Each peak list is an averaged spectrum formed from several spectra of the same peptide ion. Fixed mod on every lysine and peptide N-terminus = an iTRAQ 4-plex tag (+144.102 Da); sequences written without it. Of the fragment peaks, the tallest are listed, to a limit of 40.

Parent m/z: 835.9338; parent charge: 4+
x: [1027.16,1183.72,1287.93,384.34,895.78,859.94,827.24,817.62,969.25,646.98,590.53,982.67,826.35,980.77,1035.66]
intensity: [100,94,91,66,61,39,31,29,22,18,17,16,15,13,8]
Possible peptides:
1. IMIHQPLGGAQGGQTDIDIQANEMLHHK - 60%
2. anything else - 40%
Peak identities: y23++ 1287.93, b5++ 384.34, b15++ 817.62, y15++ 969.25, y22+++ 826.35, y7-NH3 1035.66

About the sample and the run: Sample: Arabidopsis thaliana. The method of fragmentation was CID. MS2 resolution: low (0.5 m/z tolerance).